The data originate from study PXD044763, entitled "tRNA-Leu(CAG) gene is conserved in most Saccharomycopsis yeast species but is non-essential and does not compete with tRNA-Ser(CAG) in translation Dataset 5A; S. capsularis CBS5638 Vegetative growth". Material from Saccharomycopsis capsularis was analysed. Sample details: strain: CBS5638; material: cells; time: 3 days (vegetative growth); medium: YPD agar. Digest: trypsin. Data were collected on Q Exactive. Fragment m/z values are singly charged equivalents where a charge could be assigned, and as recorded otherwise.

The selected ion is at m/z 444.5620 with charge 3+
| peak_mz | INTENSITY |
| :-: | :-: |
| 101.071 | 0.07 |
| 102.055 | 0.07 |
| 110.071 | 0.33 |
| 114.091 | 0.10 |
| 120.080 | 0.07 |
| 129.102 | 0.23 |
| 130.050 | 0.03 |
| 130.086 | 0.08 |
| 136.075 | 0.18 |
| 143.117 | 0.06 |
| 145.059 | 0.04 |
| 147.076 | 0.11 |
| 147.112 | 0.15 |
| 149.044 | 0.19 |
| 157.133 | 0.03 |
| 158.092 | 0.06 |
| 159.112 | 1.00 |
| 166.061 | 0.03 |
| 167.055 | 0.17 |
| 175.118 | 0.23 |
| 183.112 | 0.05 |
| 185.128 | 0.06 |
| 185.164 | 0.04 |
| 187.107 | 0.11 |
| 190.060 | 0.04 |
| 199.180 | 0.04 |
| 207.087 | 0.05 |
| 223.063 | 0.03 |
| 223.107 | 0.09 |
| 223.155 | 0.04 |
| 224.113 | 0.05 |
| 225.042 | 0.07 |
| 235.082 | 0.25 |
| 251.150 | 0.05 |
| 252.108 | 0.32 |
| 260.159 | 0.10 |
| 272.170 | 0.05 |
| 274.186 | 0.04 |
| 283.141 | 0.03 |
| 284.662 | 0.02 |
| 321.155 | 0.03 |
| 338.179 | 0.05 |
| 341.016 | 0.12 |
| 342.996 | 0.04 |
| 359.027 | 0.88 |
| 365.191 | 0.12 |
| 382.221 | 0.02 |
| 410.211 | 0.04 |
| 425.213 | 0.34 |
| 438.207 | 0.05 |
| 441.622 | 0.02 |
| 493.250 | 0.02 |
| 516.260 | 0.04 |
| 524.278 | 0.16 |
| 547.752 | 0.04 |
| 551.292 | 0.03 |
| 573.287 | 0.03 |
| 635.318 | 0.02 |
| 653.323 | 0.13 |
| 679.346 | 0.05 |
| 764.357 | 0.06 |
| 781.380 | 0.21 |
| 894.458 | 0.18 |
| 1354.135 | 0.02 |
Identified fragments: [(101.071, "immonium Q"), (102.055, "immonium E"), (110.071, "immonium H"), (136.075, "immonium Y"), (158.092, "y1-17"), (159.112, "a2"), (175.118, "y1"), (187.107, "b2"), (223.155, "internal-HL-28"), (224.113, "internal-NH-28"), (251.150, "internal-HL"), (252.108, "internal-NH"), (283.141, "b3-18"), (321.155, "y2-17"), (338.179, "y2"), (365.191, "internal-NHL"), (410.211, "a4"), (425.213, "y3"), (438.207, "b4"), (493.250, "internal-NHLQ"), (516.260, "y8(2+)"), (524.278, "y4"), (551.292, "b5"), (573.287, "y9(2+)"), (635.318, "y5-18"), (653.323, "y5"), (679.346, "b6"), (764.357, "y6-17"), (781.380, "y6"), (894.458, "y7")]
Proposed peptides:
  SVNHLQEVSYR [99%]
Modifications: none
Formula: C57H90N18O19
Calculated mass: 1330.6630 Da
Error: +0.9 ppm
Backbone bonds with an ion: 9 of 10
From protein: Myosin 2 (DASC09_027530, A0AAV5QMN5)
Location: 951-961
Precursor neutral mass: 1330.664 Da